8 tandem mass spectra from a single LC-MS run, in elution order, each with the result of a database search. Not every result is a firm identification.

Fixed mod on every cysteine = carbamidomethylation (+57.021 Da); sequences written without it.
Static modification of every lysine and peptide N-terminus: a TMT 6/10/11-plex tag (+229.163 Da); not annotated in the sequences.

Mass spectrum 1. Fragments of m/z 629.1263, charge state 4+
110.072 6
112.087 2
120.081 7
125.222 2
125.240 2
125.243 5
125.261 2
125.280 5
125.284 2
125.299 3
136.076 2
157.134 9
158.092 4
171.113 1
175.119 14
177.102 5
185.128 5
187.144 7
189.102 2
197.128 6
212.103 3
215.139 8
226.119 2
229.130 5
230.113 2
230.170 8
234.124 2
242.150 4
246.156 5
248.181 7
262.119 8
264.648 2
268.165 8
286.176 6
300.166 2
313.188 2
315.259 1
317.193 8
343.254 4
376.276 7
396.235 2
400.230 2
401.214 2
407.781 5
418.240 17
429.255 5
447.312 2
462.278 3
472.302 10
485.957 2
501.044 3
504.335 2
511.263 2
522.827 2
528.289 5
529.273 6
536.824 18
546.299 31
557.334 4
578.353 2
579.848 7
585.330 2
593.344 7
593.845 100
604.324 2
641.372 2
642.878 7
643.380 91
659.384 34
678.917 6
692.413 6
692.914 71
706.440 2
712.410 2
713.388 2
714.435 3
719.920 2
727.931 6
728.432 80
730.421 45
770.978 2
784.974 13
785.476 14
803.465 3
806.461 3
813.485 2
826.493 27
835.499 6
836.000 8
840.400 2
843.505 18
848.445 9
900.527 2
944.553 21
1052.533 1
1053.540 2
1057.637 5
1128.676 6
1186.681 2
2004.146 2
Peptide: INKEENVVAITLALQTAAR with an M+1 precursor
Confidence: near certain, 99%
Modifications: only the fixed ones
Cleavages seen: 17 of 18
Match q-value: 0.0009
Protein's organism: Gadus morhua
Assignments: {"y1+": 175.119, "y2+": 246.156, "y3+": 317.193, "y4+": 418.240, "y5+": 546.299, "y6+": 659.384, "y7+": 730.421, "y8+": 843.505, "y9+": 944.553, "y10+": 1057.637, "y11+": 1128.676, "b1+": 343.254, "b3++": 407.781, "b4++": 472.302, "b5++": 536.824, "b6+": 1186.681, "b6++": 593.845, "b7++": 643.380, "b8++": 692.914, "b9++": 728.432, "b10++": 784.974, "b11++": 835.499, "y1-NH3+": 158.092, "y2-NH3+": 229.130, "y3-NH3+": 300.166, "y4-H2O+": 400.230, "y4-NH3+": 401.214, "y5-H2O+": 528.289, "y5-NH3+": 529.273, "y5-H2O++": 264.648, "y6-H2O+": 641.372, "y7-H2O+": 712.410, "y7-NH3+": 713.388, "b6-NH3++": 585.330, "b9-NH3++": 719.920, "a1+": 315.259, "int(AI-CO)": 157.134, "int(VA)": 171.113, "int(AI)": 185.128, "int(IT-CO)": 187.144, "int(IT-H2O)": 197.128, "int(QT-H2O)": 212.103, "int(IT)": 215.139, "int(QT)": 230.113, "int(LQ)": 242.150, "int(AIT-H2O)": 268.165, "int(AIT)": 286.176, "int(NVV)": 313.188, "immonium R-NH3": 112.087, "whole tag": 230.170, "b10++ isotope": 785.476, "b11++ isotope": 836.000}

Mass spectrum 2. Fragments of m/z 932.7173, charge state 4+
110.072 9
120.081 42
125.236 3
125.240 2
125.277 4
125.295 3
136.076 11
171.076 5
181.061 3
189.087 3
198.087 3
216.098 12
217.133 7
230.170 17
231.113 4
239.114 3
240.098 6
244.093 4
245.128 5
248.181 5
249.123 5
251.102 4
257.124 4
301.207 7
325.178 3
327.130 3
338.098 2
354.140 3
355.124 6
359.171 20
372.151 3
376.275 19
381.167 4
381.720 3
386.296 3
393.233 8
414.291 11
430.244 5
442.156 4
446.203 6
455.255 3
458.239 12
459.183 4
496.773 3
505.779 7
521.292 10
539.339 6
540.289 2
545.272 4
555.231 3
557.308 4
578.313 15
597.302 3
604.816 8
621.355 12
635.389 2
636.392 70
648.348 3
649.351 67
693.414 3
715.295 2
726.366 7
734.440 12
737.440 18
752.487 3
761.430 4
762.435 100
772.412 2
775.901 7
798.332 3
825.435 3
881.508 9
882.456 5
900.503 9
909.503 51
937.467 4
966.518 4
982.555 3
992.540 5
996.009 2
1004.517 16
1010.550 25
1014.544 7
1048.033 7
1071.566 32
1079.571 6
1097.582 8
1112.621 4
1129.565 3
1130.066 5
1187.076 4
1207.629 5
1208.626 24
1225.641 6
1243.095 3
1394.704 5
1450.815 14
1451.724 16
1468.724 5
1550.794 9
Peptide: YQGALFTSQQDYSPFNVVGWHGNYTPYK with an M+2 precursor
Confidence: near certain, 99%
Modifications: only the fixed ones
Cleavages seen: 26 of 27
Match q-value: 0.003
Protein's organism: Gadus morhua
Assignments: {"y1+": 376.275, "y2+": 539.339, "y3+": 636.392, "y4+": 737.440, "y5+": 900.503, "y6+": 1014.544, "y7+": 1071.566, "y8+": 1208.626, "y8++": 604.816, "y9+": 1394.704, "y10+": 1451.724, "y10++": 726.366, "y11+": 1550.794, "y11++": 775.901, "y12++": 825.435, "y13++": 882.456, "y15++": 1004.517, "y16++": 1048.033, "y17++": 1129.565, "y18++": 1187.076, "b1+": 393.233, "b2+": 521.292, "b3+": 578.313, "b4+": 649.351, "b5+": 762.435, "b6+": 909.503, "b7+": 1010.550, "b8+": 1097.582, "b9+": 1225.641, "b11+": 1468.724, "y15-NH3++": 996.009, "b7-H2O+": 992.540, "b8-H2O+": 1079.571, "b9-H2O+": 1207.629, "a4+": 621.355, "a5+": 734.440, "a6+": 881.508, "a7+": 982.555, "int(TS-H2O)": 171.076, "int(TS)": 189.087, "int(SQ-H2O)": 198.087, "int(SQ)": 216.098, "int(PF-CO)": 217.133, "int(FT-H2O)": 231.113, "int(QD)": 244.093, "int(PF)": 245.128, "int(FT)": 249.123, "int(YS)": 251.102, "int(QQ)": 257.124, "int(PFN)": 359.171, "int(QQD)": 372.151, "int(GWH)": 381.167, "int(SPFN)": 446.203, "int(PFNV)": 458.239, "int(SQQD)": 459.183, "int(PFNVV)": 557.308, "immonium H": 110.072, "immonium F": 120.081, "immonium Y": 136.076, "whole tag": 230.170, "y17++ isotope": 1130.066}

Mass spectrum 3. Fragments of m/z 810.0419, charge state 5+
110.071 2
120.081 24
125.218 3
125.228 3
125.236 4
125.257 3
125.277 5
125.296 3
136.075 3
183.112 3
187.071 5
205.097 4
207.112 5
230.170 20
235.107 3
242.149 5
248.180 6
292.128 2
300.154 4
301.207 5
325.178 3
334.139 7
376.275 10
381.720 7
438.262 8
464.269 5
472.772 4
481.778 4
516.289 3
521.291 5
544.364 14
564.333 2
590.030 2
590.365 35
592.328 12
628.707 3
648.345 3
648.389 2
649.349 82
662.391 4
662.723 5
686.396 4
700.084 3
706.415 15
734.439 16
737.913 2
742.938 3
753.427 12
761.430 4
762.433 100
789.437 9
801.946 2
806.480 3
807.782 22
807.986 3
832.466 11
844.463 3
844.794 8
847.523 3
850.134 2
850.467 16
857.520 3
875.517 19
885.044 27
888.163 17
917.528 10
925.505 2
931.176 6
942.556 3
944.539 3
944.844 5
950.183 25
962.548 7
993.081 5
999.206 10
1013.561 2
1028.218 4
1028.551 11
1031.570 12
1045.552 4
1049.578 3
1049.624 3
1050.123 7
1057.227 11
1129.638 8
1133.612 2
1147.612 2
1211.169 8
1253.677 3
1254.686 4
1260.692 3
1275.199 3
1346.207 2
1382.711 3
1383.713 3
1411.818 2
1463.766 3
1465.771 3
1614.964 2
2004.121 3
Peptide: AYGAGLLSSFGELQYCLTDKPQLRPFEPAK with an M+2 precursor
Confidence: very likely, 95%
Modifications: only the fixed ones
Cleavages seen: 23 of 29
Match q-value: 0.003
Protein's organism: Gadus morhua
Assignments: {"y1+": 376.275, "y3+": 544.364, "y6+": 917.528, "y10+": 1411.818, "y10++": 706.415, "y11++": 885.044, "y11+++": 590.365, "y12++": 942.556, "y12+++": 628.707, "y13++": 993.081, "y13+++": 662.391, "y14++": 1049.624, "y14+++": 700.084, "y15++": 1129.638, "y15+++": 753.427, "y16++": 1211.169, "y16+++": 807.782, "y17++": 1275.199, "y17+++": 850.467, "y18+++": 888.163, "y19+++": 931.176, "y20+++": 950.183, "y21+++": 999.206, "y22+++": 1028.218, "y23+++": 1057.227, "b1+": 301.207, "b2+": 464.269, "b3+": 521.291, "b4+": 592.328, "b5+": 649.349, "b6+": 762.433, "b7+": 875.517, "b8+": 962.548, "b9+": 1049.578, "b11+": 1253.677, "b12+": 1382.711, "b8-H2O+": 944.539, "b9-H2O+": 1031.570, "a4+": 564.333, "a6+": 734.439, "a7+": 847.523, "int(GE)": 187.071, "int(FG)": 205.097, "int(SF-CO)": 207.112, "int(SF)": 235.107, "int(LQ)": 242.149, "int(QY)": 292.128, "int(GEL)": 300.154, "int(FGE)": 334.139, "immonium F": 120.081, "immonium Y": 136.075, "whole tag": 230.170, "y13+++ isotope": 662.723, "y22+++ isotope": 1028.551, "y14++ isotope": 1050.123, "b11+ isotope": 1254.686, "b12+ isotope": 1383.713}

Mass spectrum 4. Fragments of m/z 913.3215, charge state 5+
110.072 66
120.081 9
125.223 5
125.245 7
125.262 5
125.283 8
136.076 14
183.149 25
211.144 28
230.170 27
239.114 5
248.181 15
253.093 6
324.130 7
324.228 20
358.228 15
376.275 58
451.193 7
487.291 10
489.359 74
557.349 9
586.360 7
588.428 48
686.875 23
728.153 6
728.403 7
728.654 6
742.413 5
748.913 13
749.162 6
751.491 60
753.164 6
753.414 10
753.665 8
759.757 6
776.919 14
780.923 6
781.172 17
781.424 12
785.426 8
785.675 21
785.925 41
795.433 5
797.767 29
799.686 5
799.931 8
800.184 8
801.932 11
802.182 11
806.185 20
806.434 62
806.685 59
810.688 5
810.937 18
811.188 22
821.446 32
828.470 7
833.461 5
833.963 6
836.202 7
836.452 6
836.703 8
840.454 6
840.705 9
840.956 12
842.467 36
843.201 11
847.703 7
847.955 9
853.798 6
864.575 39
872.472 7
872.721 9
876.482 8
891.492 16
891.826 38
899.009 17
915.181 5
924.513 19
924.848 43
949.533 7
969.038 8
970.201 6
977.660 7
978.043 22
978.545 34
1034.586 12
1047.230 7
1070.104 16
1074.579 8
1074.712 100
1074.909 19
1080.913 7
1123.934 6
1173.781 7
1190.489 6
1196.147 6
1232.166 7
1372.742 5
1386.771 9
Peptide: VIDRPGNYVEPTIITGLAHDAPIVHTETFVPILYVLK with an M+3 precursor
Confidence: near certain, 99%
Modifications: only the fixed ones
Cleavages seen: 23 of 36
Assignments: {"y1+": 376.275, "y2+": 489.359, "y3+": 588.428, "y4+": 751.491, "y5+": 864.575, "y6+": 977.660, "y7+": 1074.712, "y8+": 1173.781, "b3+": 557.349, "b10+": 1372.742, "b10++": 686.875, "b12++": 785.925, "b13++": 842.467, "b14++": 899.009, "b15++": 949.533, "b16++": 978.043, "b17++": 1034.586, "b18++": 1070.104, "b20++": 1196.147, "b20+++": 797.767, "b21+++": 821.446, "b22+++": 853.798, "b23+++": 891.492, "b24+++": 924.513, "b25+++": 970.201, "b12-H2O++": 776.919, "b13-H2O++": 833.461, "b16-H2O++": 969.038, "int(PI-CO)": 183.149, "int(PI)": 211.144, "int(HT)": 239.114, "int(HD)": 253.093, "int(AHD)": 324.130, "int(PIL)": 324.228, "int(PILY)": 487.291, "int(PILYV)": 586.360, "immonium H": 110.072, "immonium F": 120.081, "immonium Y": 136.076, "whole tag": 230.170, "b13-H2O++ isotope": 833.963, "b23+++ isotope": 891.826, "b24+++ isotope": 924.848, "b16++ isotope": 978.545}

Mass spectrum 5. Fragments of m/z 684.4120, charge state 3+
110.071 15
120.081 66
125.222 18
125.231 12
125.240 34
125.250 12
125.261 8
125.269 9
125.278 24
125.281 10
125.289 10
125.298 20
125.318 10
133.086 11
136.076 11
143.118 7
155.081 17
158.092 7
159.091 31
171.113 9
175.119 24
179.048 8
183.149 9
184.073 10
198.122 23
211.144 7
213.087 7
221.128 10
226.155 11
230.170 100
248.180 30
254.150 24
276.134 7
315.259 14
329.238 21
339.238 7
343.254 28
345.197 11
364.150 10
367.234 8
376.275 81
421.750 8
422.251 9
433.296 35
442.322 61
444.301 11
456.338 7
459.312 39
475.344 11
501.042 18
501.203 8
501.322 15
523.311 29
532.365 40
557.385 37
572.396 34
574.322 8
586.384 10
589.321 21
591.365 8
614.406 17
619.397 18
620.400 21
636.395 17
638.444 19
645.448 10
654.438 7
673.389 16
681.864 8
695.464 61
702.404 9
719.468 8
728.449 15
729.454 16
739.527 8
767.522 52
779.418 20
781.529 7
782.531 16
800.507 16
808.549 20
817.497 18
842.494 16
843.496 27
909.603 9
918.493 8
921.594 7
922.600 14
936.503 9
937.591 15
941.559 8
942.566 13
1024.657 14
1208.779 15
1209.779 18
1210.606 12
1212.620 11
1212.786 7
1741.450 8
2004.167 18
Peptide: VIPVGLETFDLLM[Oxidation]K with an M+2 precursor
Confidence: near certain, 99%
Modifications: oxidation on M13
Cleavages seen: 9 of 13
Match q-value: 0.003
Protein's organism: Gadus morhua
Assignments: {"y1+": 376.275, "y2+": 523.311, "y3+": 636.395, "b1+": 329.238, "b2+": 442.322, "b4+": 638.444, "b5+": 695.464, "b6+": 808.549, "b7+": 937.591, "y2-CH4SO+": 459.312, "y3-CH4SO+": 572.396, "y5-CH4SO+": 800.507, "int(PVG)": 254.150, "int(TFD)": 364.150, "int(IPVG)": 367.234, "immonium F": 120.081, "whole tag": 230.170}

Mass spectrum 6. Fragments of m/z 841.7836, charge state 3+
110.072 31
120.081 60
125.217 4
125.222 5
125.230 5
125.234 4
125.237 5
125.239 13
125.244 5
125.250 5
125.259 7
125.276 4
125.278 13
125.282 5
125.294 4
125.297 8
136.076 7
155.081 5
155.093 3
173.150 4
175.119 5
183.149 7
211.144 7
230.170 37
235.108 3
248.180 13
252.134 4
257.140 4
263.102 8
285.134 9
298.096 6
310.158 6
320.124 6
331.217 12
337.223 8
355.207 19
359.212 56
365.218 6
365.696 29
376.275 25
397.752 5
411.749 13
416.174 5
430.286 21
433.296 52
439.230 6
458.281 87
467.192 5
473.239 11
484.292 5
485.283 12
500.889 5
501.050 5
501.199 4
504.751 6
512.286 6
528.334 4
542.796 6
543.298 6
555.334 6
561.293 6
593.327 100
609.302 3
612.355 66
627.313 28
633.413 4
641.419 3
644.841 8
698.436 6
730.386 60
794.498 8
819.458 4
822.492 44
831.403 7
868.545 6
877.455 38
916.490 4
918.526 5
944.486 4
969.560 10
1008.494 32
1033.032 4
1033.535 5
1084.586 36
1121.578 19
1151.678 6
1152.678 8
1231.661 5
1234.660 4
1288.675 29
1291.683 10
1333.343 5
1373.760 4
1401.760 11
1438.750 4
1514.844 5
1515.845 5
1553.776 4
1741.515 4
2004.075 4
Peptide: EVPGPLFDFGLLMFHCGK with an M+1 precursor
Confidence: near certain, 99%
Modifications: only the fixed ones
Cleavages seen: 16 of 17
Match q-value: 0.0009
Protein's organism: Gadus morhua
Assignments: {"y1+": 376.275, "y2+": 433.296, "y3+": 593.327, "y4+": 730.386, "y4++": 365.696, "y5+": 877.455, "y5++": 439.230, "y6+": 1008.494, "y6++": 504.751, "y7+": 1121.578, "y7++": 561.293, "y8+": 1234.660, "y9+": 1291.683, "y10+": 1438.750, "y11+": 1553.776, "y16++": 1033.032, "b1+": 359.212, "b2+": 458.281, "b3+": 555.334, "b4+": 612.355, "b6+": 822.492, "b7+": 969.560, "b8+": 1084.586, "b9+": 1231.661, "b10+": 1288.675, "b11+": 1401.760, "b12+": 1514.844, "a1+": 331.217, "a2+": 430.286, "a6+": 794.498, "a11+": 1373.760, "int(PG)": 155.081, "int(PL-CO)": 183.149, "int(PL)": 211.144, "int(FD-CO)": 235.108, "int(PGP)": 252.134, "int(FH-CO)": 257.140, "int(FD)": 263.102, "int(FH)": 285.134, "int(HC)": 298.096, "int(DFG)": 320.124, "int(PGPL)": 365.218, "int(MFH)": 416.174, "int(FDFG)": 467.192, "int(PLFD)": 473.239, "int(PGPLF)": 512.286, "int(PGPLFD)": 627.313, "immonium H": 110.072, "immonium F": 120.081, "whole tag": 230.170, "y16++ isotope": 1033.535, "b12+ isotope": 1515.845}

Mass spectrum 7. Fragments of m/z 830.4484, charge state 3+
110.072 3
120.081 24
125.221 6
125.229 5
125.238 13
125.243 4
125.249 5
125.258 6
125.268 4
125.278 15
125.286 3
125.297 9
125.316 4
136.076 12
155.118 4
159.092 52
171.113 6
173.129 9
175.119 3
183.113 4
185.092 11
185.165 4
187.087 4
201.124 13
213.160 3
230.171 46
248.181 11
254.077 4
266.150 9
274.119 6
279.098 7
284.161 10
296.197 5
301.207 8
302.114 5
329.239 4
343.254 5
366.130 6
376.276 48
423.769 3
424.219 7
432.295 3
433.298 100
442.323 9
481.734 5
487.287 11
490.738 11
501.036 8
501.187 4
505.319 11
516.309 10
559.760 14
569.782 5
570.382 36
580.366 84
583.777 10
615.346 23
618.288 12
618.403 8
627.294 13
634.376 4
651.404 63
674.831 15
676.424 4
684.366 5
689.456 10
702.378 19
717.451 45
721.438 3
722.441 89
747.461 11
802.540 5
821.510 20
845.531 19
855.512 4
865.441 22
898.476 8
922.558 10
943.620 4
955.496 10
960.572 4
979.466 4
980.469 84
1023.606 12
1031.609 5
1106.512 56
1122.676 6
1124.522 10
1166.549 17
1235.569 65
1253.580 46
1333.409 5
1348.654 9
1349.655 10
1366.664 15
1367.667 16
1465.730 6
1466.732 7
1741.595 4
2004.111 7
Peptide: AWQSYDWSIVTTVAAFGK with an M+1 precursor
Confidence: near certain, 99%
Modifications: only the fixed ones
Cleavages seen: 17 of 17
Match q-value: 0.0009
Protein's organism: Gadus morhua
Assignments: {"y1+": 376.276, "y2+": 433.298, "y3+": 580.366, "y4+": 651.404, "y5+": 722.441, "y6+": 821.510, "y7+": 922.558, "y8+": 1023.606, "y9+": 1122.676, "b1+": 301.207, "b2+": 487.287, "b3+": 615.346, "b4+": 702.378, "b5+": 865.441, "b6+": 980.469, "b7+": 1166.549, "b8+": 1253.580, "b9+": 1366.664, "b10+": 1465.730, "y4-NH3+": 634.376, "b4-H2O+": 684.366, "b8-H2O+": 1235.569, "b9-H2O+": 1348.654, "int(VA)": 171.113, "int(SI-CO)": 173.129, "int(SI-H2O)": 183.113, "int(IV-CO)": 185.165, "int(SI)": 201.124, "int(IV)": 213.160, "int(WS)": 274.119, "int(YD)": 279.098, "int(DW)": 302.114, "int(SYD)": 366.130, "immonium F": 120.081, "immonium Y": 136.076, "immonium W": 159.092, "whole tag": 230.171, "b9-H2O+ isotope": 1349.655, "b9+ isotope": 1367.667, "b10+ isotope": 1466.732}

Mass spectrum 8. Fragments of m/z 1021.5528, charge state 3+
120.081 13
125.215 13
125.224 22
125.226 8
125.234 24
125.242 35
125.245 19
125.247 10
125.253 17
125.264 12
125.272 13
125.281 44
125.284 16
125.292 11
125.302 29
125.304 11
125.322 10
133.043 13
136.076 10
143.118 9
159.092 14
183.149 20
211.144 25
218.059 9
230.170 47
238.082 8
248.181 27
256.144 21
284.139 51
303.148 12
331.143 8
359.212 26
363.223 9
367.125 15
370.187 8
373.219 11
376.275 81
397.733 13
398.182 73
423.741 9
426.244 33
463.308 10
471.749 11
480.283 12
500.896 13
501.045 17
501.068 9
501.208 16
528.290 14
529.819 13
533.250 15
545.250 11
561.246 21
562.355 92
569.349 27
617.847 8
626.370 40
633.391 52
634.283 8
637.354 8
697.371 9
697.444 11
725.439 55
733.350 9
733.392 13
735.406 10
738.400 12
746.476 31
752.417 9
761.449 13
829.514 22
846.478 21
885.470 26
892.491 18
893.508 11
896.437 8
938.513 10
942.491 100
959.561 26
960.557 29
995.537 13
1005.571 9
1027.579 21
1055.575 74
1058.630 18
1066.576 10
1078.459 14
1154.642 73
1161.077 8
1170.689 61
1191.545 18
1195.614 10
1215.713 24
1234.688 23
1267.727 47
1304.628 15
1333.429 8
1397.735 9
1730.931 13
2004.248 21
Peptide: EPIGVCGIVIPWNYPLMM[Oxidation]LAWK with an M+1 precursor
Confidence: likely, 80%
Alternative assignments: EPIGVCGIVIPWN[Deamidated]YPLMM[Oxidation]LAWK (long shot, 10%); EPIGVCGIVIPWNYPLM[Oxidation]MLAWK with an M+1 precursor (long shot, 5%)
Protein's organism: Gadus morhua
Assignments (best match): {"y1+": 376.275, "y2+": 562.355, "y3+": 633.391, "y4+": 746.476, "y5+": 893.508, "y8+": 1234.688, "y8++": 617.847, "b1+": 359.212, "b3+": 569.349, "b4+": 626.370, "b5+": 725.439, "b6+": 885.470, "b7+": 942.491, "b8+": 1055.575, "b9+": 1154.642, "b10+": 1267.727, "y5-CH4SO+": 829.514, "y6-CH4SO+": 960.557, "y8-CH4SO+": 1170.689, "y12-CH4SO+": 1730.931, "y14-NH3++": 995.537, "a5+": 697.444, "a8+": 1027.579, "int(CGI)": 331.143, "int(PWN)": 398.182, "int(PWNY)": 561.246, "immonium C(cam)": 133.043, "immonium Y": 136.076, "immonium W": 159.092, "whole tag": 230.170}

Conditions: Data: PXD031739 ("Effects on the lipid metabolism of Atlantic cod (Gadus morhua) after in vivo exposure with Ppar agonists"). Derived from Gadus morhua. Sample details: material: liver. Digestion: trypsin. Mass spectrometer Q Exactive, fragmentation HCD.